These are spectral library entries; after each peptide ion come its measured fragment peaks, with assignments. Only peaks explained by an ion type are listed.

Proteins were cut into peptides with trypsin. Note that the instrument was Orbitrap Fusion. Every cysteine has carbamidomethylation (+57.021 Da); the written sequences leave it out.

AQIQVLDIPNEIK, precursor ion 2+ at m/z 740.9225
[
m/z 200.102 I 100 (b2)
m/z 600.333 I 75 (y5)
m/z 183.076 I 33 (b2-NH3)
m/z 242.149 I 32 (int(QI))
m/z 341.143 I 27 (int(PNE))
m/z 713.412 I 24 (y6)
m/z 313.186 I 12 (b3)
m/z 1040.586 I 12 (y9)
m/z 941.512 I 11 (y8)
m/z 1281.729 I 10 (y11)
m/z 147.112 I 9 (y1)
m/z 1168.666 I 9 (y10)
m/z 129.102 I 8 (y1-H2O)
m/z 583.305 I 8 (y5-NH3)
m/z 828.440 I 8 (y7)
m/z 260.197 I 7 (y2)
m/z 341.217 I 6 (int(IQV))
m/z 130.086 I 6 (y1-NH3)
]
P(correct): 99%